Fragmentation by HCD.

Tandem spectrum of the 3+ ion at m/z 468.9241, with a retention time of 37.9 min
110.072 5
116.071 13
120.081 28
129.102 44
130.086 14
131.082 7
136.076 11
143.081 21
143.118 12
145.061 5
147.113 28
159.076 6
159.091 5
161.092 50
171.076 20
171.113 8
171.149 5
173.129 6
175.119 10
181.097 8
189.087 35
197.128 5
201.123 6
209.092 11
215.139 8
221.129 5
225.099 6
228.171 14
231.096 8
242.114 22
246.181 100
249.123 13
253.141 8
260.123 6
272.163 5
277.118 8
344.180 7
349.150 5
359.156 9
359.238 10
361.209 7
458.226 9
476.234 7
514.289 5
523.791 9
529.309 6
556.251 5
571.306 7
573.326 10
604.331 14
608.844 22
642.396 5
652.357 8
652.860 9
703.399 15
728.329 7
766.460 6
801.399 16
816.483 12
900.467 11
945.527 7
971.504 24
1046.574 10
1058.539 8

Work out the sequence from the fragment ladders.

The neutral mass is 1403.750 Da for the 3+ precursor at m/z 468.9241.

y series | from C-terminus | start H2O + H+ (19.018):
y1 147.113: +128.095 = K
y2 246.181: +99.068 = V
y3 361.209: +115.028 = D
y4 476.234: +115.025 = D
y5 604.331: +128.097 = K
y6 703.399: +99.068 = V
y7 816.483: +113.084 = L/I
y8 945.527: +129.044 = E
y9 1046.574: +101.047 = T
Delta mass, final y ion to intact peptide (MH+): 358.18 = a stretch that the mass alone does not identify

Take a proton (1.007) as the start and read the b series from the N-terminus:
b2 189.087: +188.080 = perhaps G + M, or S + T (order unknown)
b3 260.123: +71.036 = A

Across the two ladders, b 260.123 to the complement of y 1046.574: 99.07 = V

Partial sequence: (188.080 Da)AVTELVKDDVK. Read L as L or I.

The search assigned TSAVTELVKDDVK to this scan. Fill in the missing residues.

Gap 188.080 -> TS (188.080)
Calculated mass 1403.751 Da; observed 1403.750 Da.

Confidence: 99%
What each peak is: 129.102 is y1-H2O, 130.086 is y1-NH3, 131.082 is internal-SA-CO, 143.118 is internal-AV-CO, 147.113 is y1, 159.076 is internal-SA, 161.092 is a2, 171.076 is b2-H2O, 171.113 is internal-AV, 173.129 is internal-VT-CO, 189.087 is b2, 201.123 is internal-VT, 228.171 is y2-H2O, 231.096 is internal-TE, 242.114 is b3-H2O, 246.181 is y2, 260.123 is b3, 272.163 is internal-AVT, 344.180 is y3-NH3, 359.156 is internal-KDD, 361.209 is y3, 458.226 is y4-H2O, 476.234 is y4, 523.791 is y9(2+), 573.326 is y10(2+), 604.331 is y5, 608.844 is y11(2+), 652.357 is y12(2+), 652.860 is y12(2+)+i, 703.399 is y6, 816.483 is y7, 945.527 is y8, 1046.574 is y9